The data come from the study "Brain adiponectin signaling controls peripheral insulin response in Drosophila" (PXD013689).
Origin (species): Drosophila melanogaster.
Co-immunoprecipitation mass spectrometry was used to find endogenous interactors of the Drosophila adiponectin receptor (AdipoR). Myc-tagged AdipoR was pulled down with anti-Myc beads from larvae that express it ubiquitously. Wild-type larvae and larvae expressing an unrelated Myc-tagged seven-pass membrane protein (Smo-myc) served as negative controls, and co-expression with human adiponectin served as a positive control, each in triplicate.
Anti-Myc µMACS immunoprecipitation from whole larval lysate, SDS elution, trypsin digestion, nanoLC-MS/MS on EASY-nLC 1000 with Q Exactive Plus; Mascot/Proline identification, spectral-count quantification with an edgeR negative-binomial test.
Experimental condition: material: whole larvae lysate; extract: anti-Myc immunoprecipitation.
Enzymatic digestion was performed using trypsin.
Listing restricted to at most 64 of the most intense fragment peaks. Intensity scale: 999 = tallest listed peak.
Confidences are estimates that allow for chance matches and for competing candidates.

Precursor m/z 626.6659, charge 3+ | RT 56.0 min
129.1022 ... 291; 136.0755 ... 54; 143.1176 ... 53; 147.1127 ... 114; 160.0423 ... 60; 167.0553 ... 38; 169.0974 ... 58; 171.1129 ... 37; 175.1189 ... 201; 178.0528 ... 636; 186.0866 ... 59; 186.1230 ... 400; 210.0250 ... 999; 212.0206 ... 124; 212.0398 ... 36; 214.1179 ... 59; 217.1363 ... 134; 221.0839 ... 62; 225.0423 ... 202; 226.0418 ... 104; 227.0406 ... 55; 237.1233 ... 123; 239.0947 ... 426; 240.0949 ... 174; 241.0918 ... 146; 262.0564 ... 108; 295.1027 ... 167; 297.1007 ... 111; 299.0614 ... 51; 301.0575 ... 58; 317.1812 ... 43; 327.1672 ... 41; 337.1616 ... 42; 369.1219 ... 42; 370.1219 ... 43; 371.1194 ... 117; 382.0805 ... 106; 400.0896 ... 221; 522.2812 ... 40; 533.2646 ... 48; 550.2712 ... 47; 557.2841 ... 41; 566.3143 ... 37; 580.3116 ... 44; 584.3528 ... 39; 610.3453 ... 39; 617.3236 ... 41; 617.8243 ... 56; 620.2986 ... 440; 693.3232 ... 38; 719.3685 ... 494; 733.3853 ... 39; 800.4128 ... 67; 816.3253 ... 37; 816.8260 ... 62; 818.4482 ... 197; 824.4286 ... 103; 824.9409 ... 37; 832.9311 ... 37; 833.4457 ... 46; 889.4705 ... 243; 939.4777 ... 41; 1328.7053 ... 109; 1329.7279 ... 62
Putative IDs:
- NVQAHPDKVAVVSETQR, probability 99%
Mods: none
Matched intensity: 31%
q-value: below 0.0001
From protein: long-chain-fatty-acid--CoA ligase (Fatp1, E1JHE4)
Position in protein: 185-201
Protein's organism: Drosophila melanogaster
Residues the ladder does not order: N1-V2, Q3-A4, P6-V9, E14-Q16
Ion assignments:
- y6, 719.3685
- y5, 620.2986
- a2, 186.1230
- y8, 889.4705
- y1, 175.1189
- y7, 818.4482
- y12, 1328.7053
- y15-17(2+), 824.4286
- y7-18, 800.4128
- b2, 214.1179
- y4, 533.2646
- b5, 550.2712
- b11(2+), 580.3116
- internal QAH, 337.1616
- y13(2+), 733.3853
- y15(2+), 832.9311